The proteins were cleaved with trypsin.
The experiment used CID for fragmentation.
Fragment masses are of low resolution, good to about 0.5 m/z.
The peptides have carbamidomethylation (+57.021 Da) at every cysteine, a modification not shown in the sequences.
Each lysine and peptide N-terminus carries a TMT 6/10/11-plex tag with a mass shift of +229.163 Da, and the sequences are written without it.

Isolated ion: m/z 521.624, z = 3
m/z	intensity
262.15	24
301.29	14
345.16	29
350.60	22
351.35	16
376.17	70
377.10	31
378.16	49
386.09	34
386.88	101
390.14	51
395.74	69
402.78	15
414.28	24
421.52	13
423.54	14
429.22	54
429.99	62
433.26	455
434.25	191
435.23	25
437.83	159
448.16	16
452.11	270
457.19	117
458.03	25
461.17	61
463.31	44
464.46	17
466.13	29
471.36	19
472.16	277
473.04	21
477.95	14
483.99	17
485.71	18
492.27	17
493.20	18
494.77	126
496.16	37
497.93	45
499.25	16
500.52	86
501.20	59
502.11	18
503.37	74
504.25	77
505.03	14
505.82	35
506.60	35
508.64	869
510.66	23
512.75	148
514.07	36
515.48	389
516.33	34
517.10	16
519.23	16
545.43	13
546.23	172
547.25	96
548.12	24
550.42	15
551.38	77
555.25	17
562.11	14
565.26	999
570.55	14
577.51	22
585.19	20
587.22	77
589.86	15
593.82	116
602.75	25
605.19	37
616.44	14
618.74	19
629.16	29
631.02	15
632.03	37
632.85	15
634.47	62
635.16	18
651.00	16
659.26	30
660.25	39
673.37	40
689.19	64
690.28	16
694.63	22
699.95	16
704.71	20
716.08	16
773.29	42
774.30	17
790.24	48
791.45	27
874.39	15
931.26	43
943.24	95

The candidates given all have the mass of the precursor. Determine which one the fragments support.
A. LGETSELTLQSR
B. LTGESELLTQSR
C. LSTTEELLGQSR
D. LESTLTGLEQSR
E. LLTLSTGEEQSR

Result: D, LESTLTGLEQSR. For the b and y ions, the match counts are 4 for A, 4 for B, 8 for C, 15 for D and 4 for E.

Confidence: almost certain, 99%
Assigned peaks: 262.15 y2+; 386.88 y7-H2O++; 390.14 y3+; 395.74 y7++; 437.83 b6++; 452.11 y8++; 457.19 b7-H2O++; 472.16 b2+; 473.04 b2+ M+1; 515.48 prec-H2O+++; 546.23 y10++; 660.25 b4+